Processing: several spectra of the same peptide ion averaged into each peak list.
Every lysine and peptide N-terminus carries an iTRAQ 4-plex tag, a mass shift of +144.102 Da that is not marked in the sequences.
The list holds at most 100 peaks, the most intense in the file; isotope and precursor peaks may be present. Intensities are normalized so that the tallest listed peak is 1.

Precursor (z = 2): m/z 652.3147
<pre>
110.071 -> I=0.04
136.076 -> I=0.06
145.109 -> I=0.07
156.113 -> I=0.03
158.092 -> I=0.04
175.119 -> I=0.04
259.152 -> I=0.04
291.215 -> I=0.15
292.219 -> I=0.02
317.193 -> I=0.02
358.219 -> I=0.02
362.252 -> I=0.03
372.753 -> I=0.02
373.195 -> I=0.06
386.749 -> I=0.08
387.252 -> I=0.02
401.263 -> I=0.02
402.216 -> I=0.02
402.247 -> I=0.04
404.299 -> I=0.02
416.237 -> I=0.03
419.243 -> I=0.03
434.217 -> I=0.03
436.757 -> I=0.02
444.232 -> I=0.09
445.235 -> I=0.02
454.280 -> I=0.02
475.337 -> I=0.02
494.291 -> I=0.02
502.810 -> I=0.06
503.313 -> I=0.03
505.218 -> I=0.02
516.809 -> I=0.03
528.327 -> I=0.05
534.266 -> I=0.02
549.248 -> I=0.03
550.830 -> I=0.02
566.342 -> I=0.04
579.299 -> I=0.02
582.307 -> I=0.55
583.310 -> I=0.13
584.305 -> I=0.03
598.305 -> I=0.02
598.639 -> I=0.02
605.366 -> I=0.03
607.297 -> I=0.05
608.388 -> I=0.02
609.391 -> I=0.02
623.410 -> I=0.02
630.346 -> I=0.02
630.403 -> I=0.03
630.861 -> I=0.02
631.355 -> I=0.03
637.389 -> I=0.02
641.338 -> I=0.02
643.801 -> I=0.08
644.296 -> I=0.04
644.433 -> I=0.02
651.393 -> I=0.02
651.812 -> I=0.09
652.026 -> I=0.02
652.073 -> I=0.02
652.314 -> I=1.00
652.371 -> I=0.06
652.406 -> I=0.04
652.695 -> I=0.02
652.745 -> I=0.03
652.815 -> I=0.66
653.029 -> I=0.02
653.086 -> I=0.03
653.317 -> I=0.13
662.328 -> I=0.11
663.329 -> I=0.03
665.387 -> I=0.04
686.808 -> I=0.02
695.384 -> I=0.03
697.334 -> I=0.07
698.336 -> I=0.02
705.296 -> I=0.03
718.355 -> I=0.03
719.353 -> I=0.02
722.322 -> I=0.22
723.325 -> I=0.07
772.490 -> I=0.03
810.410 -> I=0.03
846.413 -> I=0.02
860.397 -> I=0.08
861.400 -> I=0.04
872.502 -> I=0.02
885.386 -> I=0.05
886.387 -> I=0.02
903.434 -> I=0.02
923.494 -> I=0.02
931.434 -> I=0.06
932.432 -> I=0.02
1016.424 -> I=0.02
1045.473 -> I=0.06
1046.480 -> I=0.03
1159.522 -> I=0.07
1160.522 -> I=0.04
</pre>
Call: NNAYDYMLR - confident
Modified residues: only the fixed ones | Formula: C54[13C]3H86N15[15N]O17S | Bond coverage: 8 of 8
Ions assigned:
136.076: Imm-Y
145.109: intact tag
158.092: y1-NH3
175.119: y1
259.152: b1
373.195: b2
402.216: y3-NH3
416.237: a3
419.243: y3
444.232: b3
445.235: b3 13C
579.299: a4
582.307: y4
583.310: y4 13C
584.305: y4 13C2
607.297: b4
643.801: precursor-NH3++
644.296: precursor-NH3++ 13C
652.314: precursor++
697.334: y5
698.336: y5 13C
705.296: b5-NH3
722.322: b5
723.325: b5 13C
860.397: y6
861.400: y6 13C
885.386: b6
886.387: b6 13C
931.434: y7
932.432: y7 13C
1016.424: b7
1045.473: y8
1046.480: y8 13C

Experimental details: The material is from Plasmodium falciparum. The fragmentation method was HCD.